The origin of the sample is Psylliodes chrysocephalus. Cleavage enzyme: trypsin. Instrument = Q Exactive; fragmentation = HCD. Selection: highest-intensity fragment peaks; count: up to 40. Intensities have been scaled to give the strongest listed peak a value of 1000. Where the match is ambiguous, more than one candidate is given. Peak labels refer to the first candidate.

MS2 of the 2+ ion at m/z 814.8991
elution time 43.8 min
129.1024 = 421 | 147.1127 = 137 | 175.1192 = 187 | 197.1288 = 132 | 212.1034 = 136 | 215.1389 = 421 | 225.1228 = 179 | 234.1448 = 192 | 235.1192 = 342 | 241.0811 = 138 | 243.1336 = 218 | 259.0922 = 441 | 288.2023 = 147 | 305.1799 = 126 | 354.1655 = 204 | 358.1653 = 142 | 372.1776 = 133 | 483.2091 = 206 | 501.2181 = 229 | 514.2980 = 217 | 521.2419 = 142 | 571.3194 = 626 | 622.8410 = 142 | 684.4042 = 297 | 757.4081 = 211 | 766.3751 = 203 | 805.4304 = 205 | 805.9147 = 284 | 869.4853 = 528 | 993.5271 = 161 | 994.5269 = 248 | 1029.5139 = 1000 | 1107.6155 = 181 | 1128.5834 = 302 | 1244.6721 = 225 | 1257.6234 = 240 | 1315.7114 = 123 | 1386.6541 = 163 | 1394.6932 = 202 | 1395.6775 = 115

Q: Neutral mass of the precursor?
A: First m/z − 1.00728, then × 2: 1627.784 Da.

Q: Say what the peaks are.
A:
mz,ion
175.1192,y1
215.1389,a2
225.1228,b2-H2O
241.0811,internal EE-H2O
243.1336,b2
259.0922,internal EE
288.2023,y2
354.1655,b3-H2O
372.1776,b3
483.2091,b4-H2O
501.2181,b4
514.2980,y4
571.3194,y5
684.4042,y6
869.4853,y8
1029.5139,y9
1128.5834,y10
1257.6234,y11

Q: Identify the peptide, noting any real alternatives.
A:
1. EIEEVC(cam)GQLGPELR	0.99

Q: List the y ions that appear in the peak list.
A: y1, y2, y4, y5, y6, y8, y9, y10 and y11.

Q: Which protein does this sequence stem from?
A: 5'-nucleotidase (PSYICH_LOCUS6425, A0A9P0CTM3), residues 154 to 167.